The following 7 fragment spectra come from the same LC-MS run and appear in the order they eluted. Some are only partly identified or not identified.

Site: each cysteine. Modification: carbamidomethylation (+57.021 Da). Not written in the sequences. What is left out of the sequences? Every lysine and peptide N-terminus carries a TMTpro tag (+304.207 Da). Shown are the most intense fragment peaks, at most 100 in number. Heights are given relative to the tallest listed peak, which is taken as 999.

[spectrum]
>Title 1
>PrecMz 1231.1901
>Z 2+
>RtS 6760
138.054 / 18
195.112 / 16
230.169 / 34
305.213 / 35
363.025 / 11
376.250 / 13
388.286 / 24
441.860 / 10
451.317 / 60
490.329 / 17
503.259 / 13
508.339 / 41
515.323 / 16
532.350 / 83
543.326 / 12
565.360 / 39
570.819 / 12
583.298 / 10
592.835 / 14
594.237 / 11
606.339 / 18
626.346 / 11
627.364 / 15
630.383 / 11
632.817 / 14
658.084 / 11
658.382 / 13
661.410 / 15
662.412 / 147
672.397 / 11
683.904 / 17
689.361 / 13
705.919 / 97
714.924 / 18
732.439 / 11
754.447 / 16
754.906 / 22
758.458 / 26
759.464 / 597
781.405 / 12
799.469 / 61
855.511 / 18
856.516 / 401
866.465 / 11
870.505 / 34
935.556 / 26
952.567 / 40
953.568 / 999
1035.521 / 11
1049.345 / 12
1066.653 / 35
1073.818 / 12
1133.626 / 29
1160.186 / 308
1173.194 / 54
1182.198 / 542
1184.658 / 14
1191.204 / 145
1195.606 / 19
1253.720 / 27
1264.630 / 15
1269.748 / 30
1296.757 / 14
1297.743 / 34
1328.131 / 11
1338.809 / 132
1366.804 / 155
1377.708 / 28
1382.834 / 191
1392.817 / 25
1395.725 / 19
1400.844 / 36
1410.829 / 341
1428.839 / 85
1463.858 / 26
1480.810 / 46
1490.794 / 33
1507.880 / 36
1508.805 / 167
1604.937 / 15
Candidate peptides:
1) ARPTS(+79.97)AGGLSLLPPPPGGK (moderate, 70%)
2) ARPT(+79.97)SAGGLSLLPPPPGGK (very weak, 25%)
Too few site-determining ions to place the modification firmly.
Fragment annotation for the leading candidate: y7+ = 953.568, y5+ = 759.464, precursor-H3PO4++ = 1182.198, y6+ = 856.516, b12-H3PO4+ = 1410.829, b12+ = 1508.805, y4+ = 662.412, b12-H3PO4++ = 705.919, b2+ = 532.350, b5-H3PO4+ = 799.469, y1+ = 451.317, a12+ = 1480.810, y2+ = 508.339, y3+ = 565.360, b13-H3PO4+ = 1507.880, y8+ = 1066.653, cleaved tag = 305.213, b11-H3PO4+ = 1297.743, b6-H3PO4+ = 870.505, b12-H2O+ = 1490.794, b11-H2O+ = 1377.708, b12++ = 754.906, b11+ = 1395.725, b9+ = 1195.606, y2-H2O+ = 490.329, b2-NH3+ = 515.323, b13-H3PO4++ = 754.447, internal PP = 195.112, b10-H2O+ = 1264.630, b14-H3PO4+ = 1604.937, b10-H2O++ = 632.817, b10-H3PO4+ = 1184.658, b10-H3PO4++ = 592.835, internal PPPPGG = 503.259, b11-H2O++ = 689.361, b1+ = 376.250, y15++ = 866.465

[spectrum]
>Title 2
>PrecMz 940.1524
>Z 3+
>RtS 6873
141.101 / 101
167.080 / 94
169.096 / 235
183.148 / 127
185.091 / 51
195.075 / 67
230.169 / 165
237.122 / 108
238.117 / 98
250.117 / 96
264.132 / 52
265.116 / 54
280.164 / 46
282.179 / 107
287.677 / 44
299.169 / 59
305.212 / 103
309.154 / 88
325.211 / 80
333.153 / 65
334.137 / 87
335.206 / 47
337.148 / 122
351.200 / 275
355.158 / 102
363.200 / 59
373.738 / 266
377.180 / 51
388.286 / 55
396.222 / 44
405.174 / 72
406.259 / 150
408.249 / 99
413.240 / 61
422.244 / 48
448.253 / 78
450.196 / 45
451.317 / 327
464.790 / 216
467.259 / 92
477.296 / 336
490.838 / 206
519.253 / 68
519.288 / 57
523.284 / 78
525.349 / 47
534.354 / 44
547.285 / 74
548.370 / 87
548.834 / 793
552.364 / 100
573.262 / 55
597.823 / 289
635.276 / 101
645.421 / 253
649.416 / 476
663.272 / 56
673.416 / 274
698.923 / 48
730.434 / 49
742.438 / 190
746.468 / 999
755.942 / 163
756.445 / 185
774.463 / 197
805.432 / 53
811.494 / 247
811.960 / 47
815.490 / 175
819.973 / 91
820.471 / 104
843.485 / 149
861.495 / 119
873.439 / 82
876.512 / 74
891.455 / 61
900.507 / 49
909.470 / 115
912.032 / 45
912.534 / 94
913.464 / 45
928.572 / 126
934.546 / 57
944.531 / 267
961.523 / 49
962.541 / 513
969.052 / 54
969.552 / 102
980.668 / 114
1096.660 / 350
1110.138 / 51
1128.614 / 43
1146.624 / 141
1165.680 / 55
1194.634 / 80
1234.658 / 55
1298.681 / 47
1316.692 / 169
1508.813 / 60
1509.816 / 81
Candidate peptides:
1) TAPVTSTPSST(+79.97)PIPALS(+79.97)PPTK (moderate, 75%)
2) TAPVTSTPSS(+79.97)TPIPALS(+79.97)PPTK (very weak, 20%)
Too few site-determining ions to place the modification firmly.
Fragment annotation for the leading candidate: y4+ = 746.468, y8-H3PO4++ = 548.834, b7+ = 962.541, y3+ = 649.416, y8-H3PO4+ = 1096.660, b2+ = 477.296, y1+ = 451.317, y8++ = 597.823, b4+ = 673.416, b7-H2O+ = 944.531, y4++ = 373.738, a4+ = 645.421, internal AP = 169.096, y6-H3PO4++ = 464.790, b5+ = 774.463, b5-H2O+ = 756.445, y5-H3PO4+ = 815.490, b11-H3PO4+ = 1316.692, b1+ = 406.259, b6-H2O+ = 843.485, b9+ = 1146.624, y6-H3PO4+ = 928.572, b6+ = 861.495, internal IPA = 282.179, cleaved tag = 305.212, internal AP-CO = 141.101, y2+ = 552.364, y5-H3PO4++ = 408.249, internal PS-H2O = 167.080, y3++ = 325.211, y8+ = 1194.634, a7+ = 934.546, internal PSST(+79.97)PI = 663.272, internal PS = 185.091, y5+ = 913.464, y2-H2O+ = 534.354, b9-H2O+ = 1128.614

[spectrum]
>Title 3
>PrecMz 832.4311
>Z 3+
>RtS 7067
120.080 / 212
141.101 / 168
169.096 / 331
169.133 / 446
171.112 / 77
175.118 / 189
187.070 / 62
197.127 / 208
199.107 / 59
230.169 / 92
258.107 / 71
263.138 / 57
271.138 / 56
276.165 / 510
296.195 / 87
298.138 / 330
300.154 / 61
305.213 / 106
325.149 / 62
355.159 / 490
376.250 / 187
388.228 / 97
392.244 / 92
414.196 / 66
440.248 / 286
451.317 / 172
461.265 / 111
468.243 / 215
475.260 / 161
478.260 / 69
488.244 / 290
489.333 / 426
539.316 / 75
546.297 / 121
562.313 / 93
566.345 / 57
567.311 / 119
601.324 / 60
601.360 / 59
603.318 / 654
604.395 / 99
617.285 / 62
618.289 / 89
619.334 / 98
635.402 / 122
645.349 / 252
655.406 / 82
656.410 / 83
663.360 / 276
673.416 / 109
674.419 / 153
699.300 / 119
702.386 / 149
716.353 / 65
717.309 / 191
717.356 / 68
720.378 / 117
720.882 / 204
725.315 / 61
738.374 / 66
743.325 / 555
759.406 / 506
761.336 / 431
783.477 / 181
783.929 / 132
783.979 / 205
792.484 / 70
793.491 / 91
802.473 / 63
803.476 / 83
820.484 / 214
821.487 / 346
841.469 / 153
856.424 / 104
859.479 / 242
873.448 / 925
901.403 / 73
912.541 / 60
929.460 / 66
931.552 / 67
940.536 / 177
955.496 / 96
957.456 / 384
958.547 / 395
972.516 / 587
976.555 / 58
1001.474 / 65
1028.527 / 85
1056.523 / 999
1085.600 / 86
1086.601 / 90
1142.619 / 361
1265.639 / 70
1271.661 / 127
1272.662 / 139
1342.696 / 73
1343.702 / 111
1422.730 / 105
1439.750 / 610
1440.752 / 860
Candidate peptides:
1) SS(+79.97)TTPVVPAEGLVNGVGASGGVR (strong, 85%)
2) SST(+79.97)TPVVPAEGLVNGVGASGGVR (very weak, 5%)
3) SSTT(+79.97)PVVPAEGLVNGVGASGGVR (very weak, 5%)
Too few site-determining ions to place the modification firmly.
PTMs: phosphorylation on S2; Error: -1.5 ppm; Matched intensity: 67%; Bond coverage: 17 of 22; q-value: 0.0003
Fragment annotation for the leading candidate: b7+ = 1056.523, y10+ = 873.448, y16+ isotope = 1440.752, y7+ = 603.318, y16+ = 1439.750, y11+ = 972.516, b4-H2O+ = 743.325, y9+ = 759.406, internal PAEG = 355.159, internal PV-CO = 169.133, b4+ = 761.336, b7-H3PO4+ = 958.547, b6+ = 957.456, y13+ = 1142.619, internal PA = 169.096, internal PAE = 298.138, b4-H3PO4+ = 663.360, b6-H3PO4+ = 859.479, internal PAEGL = 468.243, internal PV = 197.127, y16++ isotope = 720.882, y1+ = 175.118, internal PA-CO = 141.101, y5+ = 475.260, y8+ = 702.386, y14+ isotope = 1272.662, y14+ = 1271.661, y6+ = 546.297, internal PAEGLV = 567.311, y16++ = 720.378, b2-H3PO4+ = 461.265, y15+ isotope = 1343.702, cleaved tag = 305.213, y16-NH3+ = 1422.730, y10-NH3+ = 856.424, y4+ = 388.228, y11-NH3+ = 955.496, b3-H3PO4+ = 562.313, b1+ = 392.244, y12+ isotope = 1086.601, internal PVV = 296.195, y12+ = 1085.600, a7+ = 1028.527, internal GL = 171.112, y15+ = 1342.696, internal AEG = 258.107, a6+ = 929.460, internal EG = 187.070, internal TTP = 300.154, internal TP = 199.107, internal VNG = 271.138

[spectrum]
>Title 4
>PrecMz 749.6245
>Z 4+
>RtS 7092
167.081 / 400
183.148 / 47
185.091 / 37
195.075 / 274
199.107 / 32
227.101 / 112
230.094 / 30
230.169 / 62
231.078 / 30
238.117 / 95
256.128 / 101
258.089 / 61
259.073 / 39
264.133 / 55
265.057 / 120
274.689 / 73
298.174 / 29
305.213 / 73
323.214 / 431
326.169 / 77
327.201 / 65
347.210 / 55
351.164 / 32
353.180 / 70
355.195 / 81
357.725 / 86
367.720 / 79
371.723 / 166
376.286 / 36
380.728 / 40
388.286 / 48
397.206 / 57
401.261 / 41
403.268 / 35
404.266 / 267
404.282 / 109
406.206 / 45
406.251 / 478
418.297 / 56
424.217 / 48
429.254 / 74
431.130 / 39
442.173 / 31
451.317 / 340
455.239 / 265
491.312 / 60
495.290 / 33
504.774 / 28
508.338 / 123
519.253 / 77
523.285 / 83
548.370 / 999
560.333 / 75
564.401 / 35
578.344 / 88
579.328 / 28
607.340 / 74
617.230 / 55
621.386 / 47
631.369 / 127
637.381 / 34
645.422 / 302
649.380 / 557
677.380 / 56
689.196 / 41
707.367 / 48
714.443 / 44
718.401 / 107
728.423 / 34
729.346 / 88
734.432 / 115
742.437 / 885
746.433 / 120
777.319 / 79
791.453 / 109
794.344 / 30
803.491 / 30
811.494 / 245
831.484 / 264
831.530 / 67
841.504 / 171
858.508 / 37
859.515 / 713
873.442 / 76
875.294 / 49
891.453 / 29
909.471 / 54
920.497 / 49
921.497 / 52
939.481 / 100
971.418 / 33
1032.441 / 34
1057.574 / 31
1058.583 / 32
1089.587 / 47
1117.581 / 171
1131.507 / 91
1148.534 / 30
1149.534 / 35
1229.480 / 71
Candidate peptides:
1) VSSAPIPCPSPSPAPS(+79.97)AVPS(+79.97)PPK (very weak, 35%)
2) VSSAPIPCPS(+79.97)PSPAPSAVPS(+79.97)PPK (very weak, 25%)
3) VSSAPIPCPSPS(+79.97)PAPSAVPS(+79.97)PPK (very weak, 25%)
Too few site-determining ions to place the modification firmly.
Fragment annotation for the leading candidate: y2+ = 548.370, b6+ = 859.515, b4+ = 649.380, y5-H3PO4++ = 406.251, y3++ = 323.214, internal PS-H2O = 167.081, y1+ = 451.317, y3+ = 645.422, y5++ = 455.239, y5-H3PO4+ = 811.494, b6-H2O+ = 841.504, b4-H2O+ = 631.369, internal PS(+79.97) = 265.057, b5+ = 746.433, b1+ = 404.282, internal SAP = 256.128, internal SAP-H2O = 238.117, b3+ = 578.344, y4-H3PO4++ = 357.725, b3-H2O+ = 560.333, cleaved tag = 305.213, y2++ = 274.689, internal PSPA = 353.180, internal PC = 258.089, b2+ = 491.312, internal PSPAPS(+79.97) = 617.230, y5+ = 909.471, y11-H3PO4++ = 707.367, a4+ = 621.386, y4-H3PO4+ = 714.443, internal PS = 185.091, a1+ = 376.286, b5-H2O+ = 728.423, internal PCPS = 442.173, internal PC-CO = 230.094, y5-H2O+ = 891.453, y6++ = 504.774

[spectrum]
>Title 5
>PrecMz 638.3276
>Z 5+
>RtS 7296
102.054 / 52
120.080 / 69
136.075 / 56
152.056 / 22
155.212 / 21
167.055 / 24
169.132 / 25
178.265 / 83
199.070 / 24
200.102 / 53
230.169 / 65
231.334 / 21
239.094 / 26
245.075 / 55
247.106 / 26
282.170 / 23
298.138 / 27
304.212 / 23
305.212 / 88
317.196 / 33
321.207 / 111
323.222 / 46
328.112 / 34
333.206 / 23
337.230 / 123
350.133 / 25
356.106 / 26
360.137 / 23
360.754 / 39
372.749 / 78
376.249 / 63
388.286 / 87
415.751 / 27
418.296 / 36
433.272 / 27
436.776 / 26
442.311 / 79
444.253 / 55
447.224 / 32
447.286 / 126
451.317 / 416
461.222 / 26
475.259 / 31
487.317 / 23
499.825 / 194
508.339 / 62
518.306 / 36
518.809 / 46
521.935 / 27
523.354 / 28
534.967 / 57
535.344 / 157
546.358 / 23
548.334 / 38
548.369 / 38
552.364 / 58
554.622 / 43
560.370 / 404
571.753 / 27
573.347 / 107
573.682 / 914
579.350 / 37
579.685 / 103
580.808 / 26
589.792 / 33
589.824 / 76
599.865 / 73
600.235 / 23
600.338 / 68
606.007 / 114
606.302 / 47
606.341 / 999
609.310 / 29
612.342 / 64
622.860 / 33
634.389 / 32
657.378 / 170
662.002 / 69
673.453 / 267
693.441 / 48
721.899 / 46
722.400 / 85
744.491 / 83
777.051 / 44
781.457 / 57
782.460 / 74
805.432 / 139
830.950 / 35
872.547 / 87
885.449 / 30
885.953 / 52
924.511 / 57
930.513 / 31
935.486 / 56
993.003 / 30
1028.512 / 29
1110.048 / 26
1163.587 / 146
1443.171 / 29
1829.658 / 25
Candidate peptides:
1) LAALALASSENSSTPEECEEVNEK at M+1 (moderate, 70%)
Fragment annotation: y1+ = 451.317, b3+ = 560.370, b4+ = 673.453, cleaved tag = 305.212, b5+ = 744.491, imm E = 102.054, b1+ = 418.296, y2-NH3++ = 282.170

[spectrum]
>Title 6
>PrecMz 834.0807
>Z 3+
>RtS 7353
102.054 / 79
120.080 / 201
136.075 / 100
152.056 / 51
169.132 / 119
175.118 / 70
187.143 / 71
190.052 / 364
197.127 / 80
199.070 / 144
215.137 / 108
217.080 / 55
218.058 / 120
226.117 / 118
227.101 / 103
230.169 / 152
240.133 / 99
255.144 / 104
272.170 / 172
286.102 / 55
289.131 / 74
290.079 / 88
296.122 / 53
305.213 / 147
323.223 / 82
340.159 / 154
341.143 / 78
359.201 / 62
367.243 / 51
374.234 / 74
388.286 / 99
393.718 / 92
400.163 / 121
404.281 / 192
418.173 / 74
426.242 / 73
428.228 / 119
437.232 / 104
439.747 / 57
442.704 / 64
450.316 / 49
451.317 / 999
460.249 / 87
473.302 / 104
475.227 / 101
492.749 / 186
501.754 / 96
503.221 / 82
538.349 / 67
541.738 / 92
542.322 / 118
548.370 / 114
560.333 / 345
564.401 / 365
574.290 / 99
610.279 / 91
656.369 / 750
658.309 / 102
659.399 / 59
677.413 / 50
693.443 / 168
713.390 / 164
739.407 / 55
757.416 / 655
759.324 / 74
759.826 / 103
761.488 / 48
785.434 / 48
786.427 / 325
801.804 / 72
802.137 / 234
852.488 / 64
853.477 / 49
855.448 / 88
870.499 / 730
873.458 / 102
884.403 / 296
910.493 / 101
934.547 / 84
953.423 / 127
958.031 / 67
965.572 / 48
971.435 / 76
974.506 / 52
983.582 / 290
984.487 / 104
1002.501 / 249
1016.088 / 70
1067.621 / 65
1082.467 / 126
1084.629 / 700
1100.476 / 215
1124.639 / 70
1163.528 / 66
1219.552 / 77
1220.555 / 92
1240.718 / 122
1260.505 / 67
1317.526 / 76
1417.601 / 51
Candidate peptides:
1) VSS(+79.97)PESECGVTLLTPVTSPR (moderate, 65%)
2) VS(+79.97)SPESECGVTLLTPVTSPR (very weak, 30%)
Too few site-determining ions to place the modification firmly.
Fragment annotation for the leading candidate: y6+ = 656.369, y8+ = 870.499, y10+ = 1084.629, y7+ = 757.416, b3-H3PO4+ = 560.333, b5-H3PO4+ = 786.427, b5+ = 884.403, y9+ = 983.582, b7-H3PO4+ = 1002.501, b7+ = 1100.476, b1+ = 404.281, y2+ = 272.170, cleaved tag = 305.213, internal ES-H2O = 199.070, b6-H2O+ = 953.423, b7-H2O+ = 1082.467, y12+ = 1240.718, internal CG = 218.058, internal PV-CO = 169.132, internal TL = 215.137, y2-NH3+ = 255.144, b2-H2O+ = 473.302, internal PE = 227.101, b6-H3PO4+ = 873.458, b3+ = 658.309, b9-H3PO4+ isotope = 1220.555, internal EC = 290.079, y4+ = 460.249, internal PV = 197.127, imm E = 102.054, b9-H3PO4+ = 1219.552, b6+ = 971.435, b9+ = 1317.526, internal CGVT = 418.173, internal TL-CO = 187.143, y1+ = 175.118, b8+ = 1260.505, y8-H2O+ = 852.488, y3+ = 359.201, y7-H2O+ = 739.407, internal ES = 217.080, y8-NH3+ = 853.477, y9-H2O+ = 965.572

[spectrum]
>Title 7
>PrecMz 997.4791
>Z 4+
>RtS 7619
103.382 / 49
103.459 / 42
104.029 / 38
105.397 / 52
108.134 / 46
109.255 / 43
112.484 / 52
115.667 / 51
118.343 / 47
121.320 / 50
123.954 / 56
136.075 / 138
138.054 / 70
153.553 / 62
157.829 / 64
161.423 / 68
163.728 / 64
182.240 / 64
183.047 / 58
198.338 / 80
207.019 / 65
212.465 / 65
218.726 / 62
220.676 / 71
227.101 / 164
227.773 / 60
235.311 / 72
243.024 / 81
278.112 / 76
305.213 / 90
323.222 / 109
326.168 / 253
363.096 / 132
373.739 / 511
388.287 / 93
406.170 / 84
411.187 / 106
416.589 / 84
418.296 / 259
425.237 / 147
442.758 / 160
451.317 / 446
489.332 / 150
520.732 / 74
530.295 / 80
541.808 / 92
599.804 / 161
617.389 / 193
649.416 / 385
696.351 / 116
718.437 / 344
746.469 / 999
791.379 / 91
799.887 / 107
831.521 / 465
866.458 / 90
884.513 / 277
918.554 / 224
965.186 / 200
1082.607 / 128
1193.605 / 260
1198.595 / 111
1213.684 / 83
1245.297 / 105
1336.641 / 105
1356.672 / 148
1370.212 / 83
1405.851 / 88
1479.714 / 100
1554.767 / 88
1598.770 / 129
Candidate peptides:
1) LAQTLSCDYNQPSPEVVSVAASS(+79.97)PTSS(+79.97)PPTK (very weak, 25%)
2) LAQTLSCDYNQPS(+79.97)PEVVSVAASSPTSS(+79.97)PPTK (very weak, 15%)
3) LAQTLSCDYNQPSPEVVSVAASS(+79.97)PTS(+79.97)SPPTK (very weak, 15%)
4) LAQTLSCDYNQPS(+79.97)PEVVSVAASSPTS(+79.97)SPPTK (very weak, 10%)
Too few site-determining ions to place the modification firmly.
Fragment annotation for the leading candidate: y4+ = 746.469, y4++ = 373.739, b5+ = 831.521, y1+ = 451.317, y3+ = 649.416, b4+ = 718.437, b8+ = 1193.605, b1+ = 418.296, internal PEV = 326.168, b6+ = 918.554, b3+ = 617.389, internal PE = 227.101, y8++ = 599.804, b2+ = 489.332, b9+ = 1356.672, internal PEVV = 425.237, imm Y = 136.075, internal SCD = 363.096, b11+ = 1598.770, y8+ = 1198.595, internal PSPE = 411.187, cleaved tag = 305.213, internal YNQ = 406.170, internal YN = 278.112

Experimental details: Phosphoproteomics runs (pSer/pThr/pTyr) of TMT-labelled multiplexed samples, acquired in several TMT batches, each fractionated before LC-MS. TMT-labelled peptides enriched for phosphopeptides (pS/pT/pY), fractionated, analysed by LC-MS with a 180 min gradient. Experimental condition: fraction: 1. The protease here was trypsin. The method of fragmentation was HCD.